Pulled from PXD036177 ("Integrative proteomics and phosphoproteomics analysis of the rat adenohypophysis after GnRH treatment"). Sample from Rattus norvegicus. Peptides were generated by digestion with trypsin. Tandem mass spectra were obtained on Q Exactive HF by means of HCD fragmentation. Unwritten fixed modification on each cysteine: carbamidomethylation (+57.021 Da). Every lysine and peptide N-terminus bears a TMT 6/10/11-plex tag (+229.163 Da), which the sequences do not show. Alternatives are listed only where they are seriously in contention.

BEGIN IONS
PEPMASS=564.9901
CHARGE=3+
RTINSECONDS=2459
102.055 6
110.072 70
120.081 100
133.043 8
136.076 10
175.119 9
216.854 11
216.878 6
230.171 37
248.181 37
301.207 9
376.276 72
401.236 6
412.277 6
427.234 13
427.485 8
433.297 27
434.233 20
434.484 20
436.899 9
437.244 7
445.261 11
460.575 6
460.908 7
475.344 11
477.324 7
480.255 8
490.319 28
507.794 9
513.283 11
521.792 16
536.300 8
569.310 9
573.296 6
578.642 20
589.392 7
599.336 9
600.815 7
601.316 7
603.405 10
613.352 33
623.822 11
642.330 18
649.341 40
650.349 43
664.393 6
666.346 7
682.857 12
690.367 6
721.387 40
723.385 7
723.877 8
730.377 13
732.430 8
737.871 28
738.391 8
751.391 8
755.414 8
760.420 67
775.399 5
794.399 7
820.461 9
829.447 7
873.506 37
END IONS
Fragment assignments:
mz,ion
376.28,y(1) +K
490.32,y(2) +N
650.35,y(3) +C
721.39,y(4) +A
820.46,y(5) +V
445.26,b(2) +NT
613.35,b(4) +PA
760.42,b(5) +F
873.51,b(6) +L
732.43,a(5)
120.08,imm(F)
133.04,imm(C(cam))
230.17,tag ion
Proposed peptide: NTPAFLVACNK
Match probability: 99%
Lower-ranked matches: none
Monoisotopic mass: 1691.9435 Da; Mass error: +3.0 ppm; Intensity explained: 44%; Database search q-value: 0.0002; Precursor neutral mass: 1691.948 Da; Order not shown by the fragments: N1-T2, P3-A4